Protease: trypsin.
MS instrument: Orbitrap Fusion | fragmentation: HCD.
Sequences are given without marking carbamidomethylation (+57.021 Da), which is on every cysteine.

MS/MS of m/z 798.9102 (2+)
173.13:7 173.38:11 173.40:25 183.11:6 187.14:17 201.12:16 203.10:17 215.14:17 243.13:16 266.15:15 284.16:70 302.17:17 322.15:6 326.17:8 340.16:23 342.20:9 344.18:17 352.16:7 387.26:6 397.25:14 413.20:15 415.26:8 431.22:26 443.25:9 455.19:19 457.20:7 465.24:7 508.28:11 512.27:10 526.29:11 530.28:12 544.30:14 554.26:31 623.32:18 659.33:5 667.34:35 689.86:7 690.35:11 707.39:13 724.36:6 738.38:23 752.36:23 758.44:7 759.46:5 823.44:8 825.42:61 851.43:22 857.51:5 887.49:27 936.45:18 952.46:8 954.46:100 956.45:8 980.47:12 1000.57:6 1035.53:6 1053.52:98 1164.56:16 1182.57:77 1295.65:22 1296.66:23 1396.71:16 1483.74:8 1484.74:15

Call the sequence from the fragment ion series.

Precursor: m/z 798.9102; charge: 2+; neutral mass: 1595.806 Da.

y ladder (C-terminus first), start = water + proton (19.018):
y2 203.10: +184.08 = tentatively P + S, order unknown
y3 340.16: +137.06 = H
y4 455.19: +115.03 = D
y5 554.26: +99.07 = V
y6 667.34: +113.08 = L/I
y7 738.38: +71.04 = A
y8 825.42: +87.04 = S
y9 954.46: +129.04 = E
y10 1053.52: +99.06 = V
y11 1182.57: +129.05 = E
y12 1295.65: +113.08 = L/I
y13 1396.71: +101.06 = T
y14 1483.74: +87.03 = S
Mass difference, last y ion to MH+: 113.07 = L/I

Reading from the N-terminal end, the b series starts at a proton (1.007):
b2 201.12: +200.11 = tentatively L/I + S, or T + V, order unknown
b3 302.17: +101.05 = T
b4 415.26: +113.09 = L/I
b5 544.30: +129.04 = E

Putting the steps together: LSTLEVESALVDH<gap 184.08>. This is not a full sequence. L = Leu or Ile.

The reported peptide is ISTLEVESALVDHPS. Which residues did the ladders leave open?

184.08 Da is PS, whose residues add up to 184.085.
Its calculated mass is 1595.804 Da, and the precursor gives 1595.806.

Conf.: 99%
Annotated peaks: a2 173.13; b2-H2O 183.11; int. TL-CO 187.14; b2 201.12; y2 203.10; int. TL 215.14; int. LE 243.13; b3-H2O 284.16; b3 302.17; y3-H2O 322.15; int. TLE-H2O 326.17; y3 340.16; int. LEV 342.20; int. TLE 344.18; int. VDH 352.16; a4 387.26; b4-H2O 397.25; y8^2 413.20; b4 415.26; int. STLE 431.22; int. TLEV 443.25; y4 455.19; int. LVDH 465.24; b5-H2O 526.29; b5 544.30; y5 554.26; y6 667.34; y7 738.38; y8 825.42; y9-H2O 936.45; y9 954.46; y10 1053.52; y11-H2O 1164.56; y11 1182.57; y12 1295.65; y12 M+1 1296.66; y13 1396.71; y14 1483.74